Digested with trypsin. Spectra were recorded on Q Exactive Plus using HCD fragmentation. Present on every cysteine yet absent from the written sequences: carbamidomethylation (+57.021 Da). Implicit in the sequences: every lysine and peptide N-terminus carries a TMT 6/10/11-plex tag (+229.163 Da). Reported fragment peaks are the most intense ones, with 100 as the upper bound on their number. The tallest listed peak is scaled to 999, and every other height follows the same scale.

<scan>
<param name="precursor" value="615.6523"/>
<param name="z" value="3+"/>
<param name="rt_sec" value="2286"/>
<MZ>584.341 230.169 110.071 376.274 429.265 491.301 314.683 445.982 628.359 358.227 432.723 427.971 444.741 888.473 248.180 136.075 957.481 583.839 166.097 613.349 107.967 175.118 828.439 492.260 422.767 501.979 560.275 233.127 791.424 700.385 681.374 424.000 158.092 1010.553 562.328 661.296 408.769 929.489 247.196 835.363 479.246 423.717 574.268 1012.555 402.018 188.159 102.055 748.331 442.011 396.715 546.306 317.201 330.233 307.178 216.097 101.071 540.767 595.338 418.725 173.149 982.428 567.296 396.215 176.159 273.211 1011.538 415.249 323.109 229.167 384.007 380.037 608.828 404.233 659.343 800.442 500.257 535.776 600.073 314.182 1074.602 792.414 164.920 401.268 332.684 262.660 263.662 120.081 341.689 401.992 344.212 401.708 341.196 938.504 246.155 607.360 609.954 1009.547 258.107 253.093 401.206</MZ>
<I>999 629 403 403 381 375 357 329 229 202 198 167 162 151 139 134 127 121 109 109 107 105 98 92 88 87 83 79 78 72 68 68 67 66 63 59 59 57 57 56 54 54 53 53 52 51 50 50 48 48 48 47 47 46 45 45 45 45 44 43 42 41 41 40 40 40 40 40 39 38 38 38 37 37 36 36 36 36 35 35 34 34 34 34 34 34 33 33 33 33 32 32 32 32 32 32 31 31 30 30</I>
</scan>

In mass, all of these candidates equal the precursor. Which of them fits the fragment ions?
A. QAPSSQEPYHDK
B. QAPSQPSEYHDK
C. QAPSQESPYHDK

It is A, QAPSSQEPYHDK. Ion types: b and y; matched: 15 for A, 10 for B and 13 for C.

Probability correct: 99%
Matched peaks:
m/z 101.071: Imm-Q
m/z 102.055: Imm-E
m/z 110.071: Imm-H
m/z 136.075: Imm-Y
m/z 230.169: intact tag
m/z 246.155: y2++
m/z 314.683: y3++
m/z 330.233: a1
m/z 358.227: b1
m/z 376.274: y1
m/z 396.215: y4++
m/z 401.268: a2
m/z 429.265: b2
m/z 444.741: y5++
m/z 491.301: y2
m/z 500.257: y6-H2O++
m/z 595.338: b4-H2O
m/z 613.349: b4
m/z 628.359: y3
m/z 700.385: b5
m/z 791.424: y4
m/z 800.442: a6
m/z 828.439: b6
m/z 888.473: y5
m/z 929.489: a7
m/z 957.481: b7